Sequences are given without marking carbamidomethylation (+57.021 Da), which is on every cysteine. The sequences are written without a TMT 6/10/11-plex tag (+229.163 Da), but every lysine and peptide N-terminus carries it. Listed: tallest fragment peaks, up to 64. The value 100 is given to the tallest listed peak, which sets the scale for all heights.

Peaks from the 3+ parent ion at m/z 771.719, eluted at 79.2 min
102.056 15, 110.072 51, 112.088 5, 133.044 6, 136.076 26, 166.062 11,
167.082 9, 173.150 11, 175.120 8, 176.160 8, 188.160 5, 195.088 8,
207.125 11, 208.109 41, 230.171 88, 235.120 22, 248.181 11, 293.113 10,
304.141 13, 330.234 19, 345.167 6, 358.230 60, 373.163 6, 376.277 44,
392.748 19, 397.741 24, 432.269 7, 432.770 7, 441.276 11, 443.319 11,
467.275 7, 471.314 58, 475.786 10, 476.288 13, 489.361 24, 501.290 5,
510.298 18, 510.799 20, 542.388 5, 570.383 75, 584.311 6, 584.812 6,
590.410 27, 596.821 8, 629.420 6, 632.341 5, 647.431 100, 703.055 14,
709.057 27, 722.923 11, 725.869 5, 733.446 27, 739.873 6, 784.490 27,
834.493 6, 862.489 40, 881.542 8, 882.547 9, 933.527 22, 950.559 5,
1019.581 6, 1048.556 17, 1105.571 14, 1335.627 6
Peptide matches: {"QLVYEADGCS[Phospho]PHGTLK": 0.99}
Monoisotopic mass: 2312.1278 Da; Intensity explained: 74%; Backbone bonds with an ion: 14 of 15; Neutral mass: 2312.135 Da
Fragment ions: 102.056 E immonium; 110.072 H immonium; 133.044 C(cam) immonium; 136.076 Y immonium; 195.088 int HG; 207.125 int PH-CO; 230.171 whole tag; 235.120 int PH; 293.113 int YE; 330.234 a1; 358.230 b1; 376.277 y1; 392.748 y5 2+; 432.269 y6-H2O 2+; 432.770 y6-H2O 2+ iso1; 441.276 y6 2+; 443.319 a2; 471.314 b2; 475.786 y7-H3PO4 2+; 489.361 y2; 542.388 a3; 570.383 b3; 584.311 y9-H3PO4 2+; 584.812 y9-H3PO4 2+ iso1; 590.410 y3; 629.420 y4-H2O; 647.431 y4; 733.446 b4; 784.490 y5; 834.493 a5; 862.489 b5; 881.542 y6; 882.547 y6 iso1; 933.527 b6; 950.559 y7-H3PO4; 1048.556 b7; 1105.571 b8

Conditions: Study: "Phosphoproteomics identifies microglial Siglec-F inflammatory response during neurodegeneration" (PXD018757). The biological material was derived from Mus musculus. Phosphoproteomics of mouse models of neurodegeneration (CK-p25, 5XFAD, Tau P301S) in hippocampus and cortex, compared with wild-type or control mice. TMT-multiplexed peptides were enriched for phosphotyrosine, MAPK/CDK substrate motifs or global phosphopeptides. Experimental condition: method: TMT labelled, phosphopeptide enrichment, LC-MS/MS. Protein digestion was performed with trypsin. For these spectra the fragmentation method was HCD.